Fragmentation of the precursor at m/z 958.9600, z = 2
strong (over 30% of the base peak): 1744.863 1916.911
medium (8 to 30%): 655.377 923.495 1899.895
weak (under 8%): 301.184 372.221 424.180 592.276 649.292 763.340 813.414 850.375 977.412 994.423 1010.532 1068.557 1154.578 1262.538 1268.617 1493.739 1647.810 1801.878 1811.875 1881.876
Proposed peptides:
  DGPPGPAGNSGSPGNP[+15.9949]GIAGPK | leaning
Ion assignments:
  301.184 y3
  372.221 y4
  424.180 b5
  592.276 b7
  649.292 b8
  655.377 y7
  763.340 b9
  850.375 b10
  923.495 y10
  977.412 b12-NH3
  994.423 b12
  1010.532 y11
  1154.578 y13
  1262.538 b15
  1268.617 y14
  1493.739 y17
  1647.810 y19
  1744.863 y20
  1801.878 y21
  1916.911 parent

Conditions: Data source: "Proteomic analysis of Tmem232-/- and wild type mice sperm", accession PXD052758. The biological source of the sample is Mus musculus. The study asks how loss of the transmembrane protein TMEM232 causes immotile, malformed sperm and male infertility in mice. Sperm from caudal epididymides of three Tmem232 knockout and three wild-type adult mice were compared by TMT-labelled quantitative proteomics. The sample: material: sperm from caudal epididymis; time: 8 weeks old; multiplexed genotypes: Tmem232 knockout and wild type. Digestion was done with trypsin. MS used: timsTOF Pro. Peaks come from MaxQuant's processed lists, in which most multiply charged fragments are given as 1+.